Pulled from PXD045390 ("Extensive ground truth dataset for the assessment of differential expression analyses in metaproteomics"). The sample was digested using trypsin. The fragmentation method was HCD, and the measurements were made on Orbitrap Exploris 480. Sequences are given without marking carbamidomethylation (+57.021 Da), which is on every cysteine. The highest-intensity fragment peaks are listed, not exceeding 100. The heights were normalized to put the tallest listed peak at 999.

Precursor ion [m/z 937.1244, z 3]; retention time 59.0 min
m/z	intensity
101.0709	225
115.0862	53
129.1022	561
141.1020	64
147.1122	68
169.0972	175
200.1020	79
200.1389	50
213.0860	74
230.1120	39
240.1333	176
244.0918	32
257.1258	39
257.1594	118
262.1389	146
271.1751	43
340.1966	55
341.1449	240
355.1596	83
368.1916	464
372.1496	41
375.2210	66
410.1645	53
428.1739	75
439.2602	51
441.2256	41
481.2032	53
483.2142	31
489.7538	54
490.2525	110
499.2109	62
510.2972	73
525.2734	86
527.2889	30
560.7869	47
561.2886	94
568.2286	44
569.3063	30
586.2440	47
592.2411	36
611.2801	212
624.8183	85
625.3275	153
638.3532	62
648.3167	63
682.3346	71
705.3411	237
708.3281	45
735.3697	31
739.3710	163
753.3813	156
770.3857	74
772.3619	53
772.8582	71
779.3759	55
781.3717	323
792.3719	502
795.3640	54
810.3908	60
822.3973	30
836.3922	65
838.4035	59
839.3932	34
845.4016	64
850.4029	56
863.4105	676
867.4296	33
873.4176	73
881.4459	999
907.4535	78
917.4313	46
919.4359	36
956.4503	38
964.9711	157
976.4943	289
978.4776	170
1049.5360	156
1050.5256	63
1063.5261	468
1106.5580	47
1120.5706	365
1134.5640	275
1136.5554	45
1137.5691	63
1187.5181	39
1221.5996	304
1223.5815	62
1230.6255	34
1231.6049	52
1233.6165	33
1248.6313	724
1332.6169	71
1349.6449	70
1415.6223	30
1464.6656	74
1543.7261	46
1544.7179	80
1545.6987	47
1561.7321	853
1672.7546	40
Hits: {"AAKPAADGAQPAAQPDQSASLASGSADIDK": "99%"}
Formula: C116H189N35O46
Error: -0.4 ppm
Explained intensity: 83%
Backbone bonds with an ion: 25 of 29
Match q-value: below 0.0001
Protein match: Outer membrane OstA family protein (RL0420, Q1MM91)
Protein's organism: Rhizobium johnstonii
Neutral mass: 2808.351 Da
Residues the ladder does not order: A1-K3, P4-A5, G8-A9
Ions assigned:
- b10, 881.45
- y16, 1561.73
- b14, 1248.63
- y9, 863.41
- y1-H2O, 129.10
- y8, 792.37
- y11, 1063.53
- b9-H2O²⁺, 368.19
- b13, 1120.57
- y16²⁺, 781.37
- y13, 1221.60
- y10, 976.49
- y12, 1134.56
- internal-QPD, 341.14
- y7, 705.34
- immonium Q, 101.07
- internal-PAA, 240.13
- internal-PA, 169.10
- y20²⁺, 964.97
- b12, 1049.54
- b9, 753.38
- b7, 625.33
- y2, 262.14
- y4, 490.25
- y5, 561.29
- b12²⁺, 525.27
- b14²⁺, 624.82
- internal-PAAD, 355.16
- y16-NH3, 1544.72
- internal-AQ, 200.10
- internal-PDQS, 428.17
- internal-PD, 213.09
- y15, 1464.67
- b6, 510.30
- y16-NH3²⁺, 772.86
- y14-NH3, 1332.62
- y14, 1349.64
- y1, 147.11
- y3, 375.22
- y17-H2O²⁺, 836.39
- internal-PA-CO, 141.10
- y17²⁺, 845.40
- y6, 648.32
- internal-PDQSA, 499.21
- b18²⁺, 838.40
- b11²⁺, 489.75
- y16-H2O²⁺, 772.36
- a2, 115.09
- b14-NH3, 1231.60
- b5, 439.26
- internal-AK, 200.14
- internal-PDQSAS, 586.24
- b13²⁺, 560.79
- y16-H2O, 1543.73
- b20²⁺, 917.43
- b3, 271.18
- internal-DGAQ, 372.15
- b10²⁺, 441.23
- y17-NH3, 1672.75
- internal-GAQ, 257.13
- y20-NH3²⁺, 956.45
- b14-H2O, 1230.63
- internal-DQ, 244.09
- b9-H2O, 735.37